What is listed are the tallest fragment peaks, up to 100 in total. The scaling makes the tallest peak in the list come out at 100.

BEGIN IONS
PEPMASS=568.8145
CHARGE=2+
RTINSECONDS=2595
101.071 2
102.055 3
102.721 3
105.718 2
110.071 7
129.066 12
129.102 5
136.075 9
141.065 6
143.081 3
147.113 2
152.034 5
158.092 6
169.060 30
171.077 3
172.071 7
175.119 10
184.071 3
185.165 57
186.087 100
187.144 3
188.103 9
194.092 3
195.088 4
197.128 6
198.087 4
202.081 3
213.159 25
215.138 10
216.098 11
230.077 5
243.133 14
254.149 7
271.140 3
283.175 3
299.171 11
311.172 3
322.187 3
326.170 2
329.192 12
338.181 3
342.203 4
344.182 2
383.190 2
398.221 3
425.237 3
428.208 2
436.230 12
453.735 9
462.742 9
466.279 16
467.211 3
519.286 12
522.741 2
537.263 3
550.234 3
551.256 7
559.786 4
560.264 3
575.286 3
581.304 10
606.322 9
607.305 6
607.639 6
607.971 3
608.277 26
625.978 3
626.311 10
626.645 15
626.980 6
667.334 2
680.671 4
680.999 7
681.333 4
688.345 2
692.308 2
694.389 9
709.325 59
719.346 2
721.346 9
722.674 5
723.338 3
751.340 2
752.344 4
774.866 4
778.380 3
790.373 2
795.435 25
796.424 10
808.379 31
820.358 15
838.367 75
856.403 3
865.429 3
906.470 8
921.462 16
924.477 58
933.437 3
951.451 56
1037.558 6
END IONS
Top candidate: VIETIDYRK, high, 90%
Mods: none; Formula: C51H85N13O16; Monoisotopic mass: 1135.6237 Da; Explained intensity: 27%; Cleavages seen: 7 of 8; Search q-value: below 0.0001; Neutral mass: 1135.614 Da; Order not fixed by the main ion series: Y7-R8
Ions assigned: [(102.055, "imm E"), (129.102, "y1-H2O"), (136.075, "imm Y"), (147.113, "y1"), (185.165, "a2"), (213.159, "b2"), (326.170, "int(IET-H2O)"), (342.203, "b3"), (344.182, "int(IET)"), (398.221, "y6²⁺"), (425.237, "b4-H2O"), (453.735, "y7-H2O²⁺"), (462.742, "y7²⁺"), (466.279, "y3"), (519.286, "y8²⁺"), (581.304, "y4"), (694.389, "y5"), (795.435, "y6"), (906.470, "y7-H2O"), (924.477, "y7"), (1037.558, "y8")]

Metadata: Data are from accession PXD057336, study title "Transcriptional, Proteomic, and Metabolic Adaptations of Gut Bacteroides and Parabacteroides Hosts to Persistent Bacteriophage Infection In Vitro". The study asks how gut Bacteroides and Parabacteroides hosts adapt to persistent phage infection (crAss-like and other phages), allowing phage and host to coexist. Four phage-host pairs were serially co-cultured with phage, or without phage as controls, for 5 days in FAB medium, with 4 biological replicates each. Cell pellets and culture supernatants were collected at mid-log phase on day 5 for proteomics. The protease here was trypsin. MS/MS on Orbitrap Exploris 480, fragmentation by HCD.